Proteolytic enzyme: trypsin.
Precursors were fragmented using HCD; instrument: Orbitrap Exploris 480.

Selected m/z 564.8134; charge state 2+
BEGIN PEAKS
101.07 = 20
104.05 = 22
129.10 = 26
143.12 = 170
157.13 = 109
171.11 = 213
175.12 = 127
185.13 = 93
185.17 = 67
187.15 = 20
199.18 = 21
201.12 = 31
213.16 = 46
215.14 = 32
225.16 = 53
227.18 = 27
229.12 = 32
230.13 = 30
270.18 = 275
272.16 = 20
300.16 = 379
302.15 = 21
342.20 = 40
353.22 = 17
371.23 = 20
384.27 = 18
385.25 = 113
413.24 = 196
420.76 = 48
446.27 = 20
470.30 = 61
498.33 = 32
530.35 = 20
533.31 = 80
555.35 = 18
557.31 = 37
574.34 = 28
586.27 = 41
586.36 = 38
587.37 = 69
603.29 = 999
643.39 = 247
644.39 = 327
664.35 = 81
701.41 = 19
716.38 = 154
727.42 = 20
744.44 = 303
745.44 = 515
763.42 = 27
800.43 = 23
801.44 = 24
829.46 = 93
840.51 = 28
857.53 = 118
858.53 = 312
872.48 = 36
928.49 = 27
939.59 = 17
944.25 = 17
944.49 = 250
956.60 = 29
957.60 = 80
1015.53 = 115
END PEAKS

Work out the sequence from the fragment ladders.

Since the precursor at m/z 564.8134 has charge 2+, its neutral mass is 1127.612 Da.

Reading from the C-terminal end, the y series starts at water plus a proton (19.018):
y1 175.12: +156.10 = R
y? 603.29: +428.17 = residues not identified by this step
y? 716.38: +113.09 = L/I
y? 829.46: +113.08 = L/I
y? 944.49: +115.03 = D
y? 1015.53: +71.04 = A
Beyond the last y ion, up to the whole peptide (MH+): 113.09 = L/I

Stepping through the b ions from the N-terminus, beginning from a proton (1.007):
b2 185.13: +184.12 = a gap that could be A + L/I
b3 300.16: +115.03 = D
b4 413.24: +113.08 = L/I

Sequence with mass gaps: LADLL<428.17>R. Leu and Ile weigh the same, so both are written L.

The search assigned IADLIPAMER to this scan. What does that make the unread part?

PAME accounts for the 428.17 gap (calc. 428.173).
Peptide mass: 1127.601 Da (calculated).

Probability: 99%
Fragment annotation:
104.05 → imm M
157.13 → a2
175.12 → y1
185.13 → b2
272.16 → a3
300.16 → b3
302.15 → y5 2+
342.20 → DLI internal
385.25 → a4
413.24 → b4
586.27 → y5-NH3
603.29 → y5
716.38 → y6
829.46 → y7
944.49 → y8
1015.53 → y9
Looks chimeric with: KLQFGPEQVMSTVAR, 3+, precursor 564.31. Ions: y4 446.27, y5 533.31, b5 574.34, y6 664.35, y7 763.42, b7 800.43, b8 928.49